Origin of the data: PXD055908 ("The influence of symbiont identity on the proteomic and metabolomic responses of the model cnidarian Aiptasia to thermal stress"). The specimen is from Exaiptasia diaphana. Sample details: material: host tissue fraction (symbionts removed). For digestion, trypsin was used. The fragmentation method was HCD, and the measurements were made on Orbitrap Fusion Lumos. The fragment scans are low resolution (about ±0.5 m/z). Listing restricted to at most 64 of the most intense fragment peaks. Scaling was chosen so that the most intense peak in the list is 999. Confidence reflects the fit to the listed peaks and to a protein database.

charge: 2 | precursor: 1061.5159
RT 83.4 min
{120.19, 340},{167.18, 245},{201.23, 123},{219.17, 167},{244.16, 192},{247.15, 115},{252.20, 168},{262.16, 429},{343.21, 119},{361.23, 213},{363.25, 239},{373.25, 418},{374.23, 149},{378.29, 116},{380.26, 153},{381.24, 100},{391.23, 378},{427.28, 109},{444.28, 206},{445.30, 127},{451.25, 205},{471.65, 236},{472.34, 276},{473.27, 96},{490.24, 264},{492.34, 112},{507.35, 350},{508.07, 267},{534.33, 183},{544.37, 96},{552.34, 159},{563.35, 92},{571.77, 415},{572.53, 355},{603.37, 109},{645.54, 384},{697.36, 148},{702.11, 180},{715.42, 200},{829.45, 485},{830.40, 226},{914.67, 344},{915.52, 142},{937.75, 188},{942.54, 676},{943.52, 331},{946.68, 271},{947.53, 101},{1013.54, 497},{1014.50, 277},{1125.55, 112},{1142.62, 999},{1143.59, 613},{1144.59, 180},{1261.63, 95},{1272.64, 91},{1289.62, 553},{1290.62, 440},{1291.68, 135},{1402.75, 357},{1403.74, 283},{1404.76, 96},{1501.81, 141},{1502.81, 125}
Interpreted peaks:
m/z 378.29: y3 +M[Oxidation]VL
m/z 492.34: y4 +N
m/z 252.20: b2 +H[Carbamidomethyl]G
m/z 380.26: b3 +Q
m/z 451.25: b4 +A
m/z 552.34: b5 +T
m/z 715.42: b6 +Y
m/z 829.45: b7 +N
m/z 942.54: b8 +L
m/z 1013.54: b9 +A
m/z 507.35: b9++
m/z 1142.62: b10 +E
m/z 571.77: b10++
m/z 1289.62: b11 +F
m/z 645.54: b11++
m/z 1402.75: b12 +L
m/z 702.11: b12++
m/z 1501.81: b13 +V
m/z 946.68: b16++ +ENM[Oxidation]
m/z 361.23: y3-NH3
m/z 603.37: y5-H2O
m/z 363.25: b3-NH3
m/z 534.33: b5-H2O
m/z 697.36: b6-H2O
m/z 1125.55: b10-NH3
m/z 1272.64: b11-NH3
m/z 167.18: a1
m/z 1261.63: a11
m/z 120.19: imm. F
m/z 830.40: b7 isotope
m/z 943.52: b8 isotope
m/z 1014.50: b9 isotope
m/z 1143.59: b10 isotope
m/z 1290.62: b11 isotope
m/z 1403.74: b12 isotope
m/z 1502.81: b13 isotope
Top hit: H[Carbamidomethyl]GQATYNLAEFLVENM[Oxidation]VL
Conf.: 35%
Could also be: [Carbamidomethyl]-HGQATYNLAEFLVENM[Oxidation]VL 35%
The fragments leave the site open.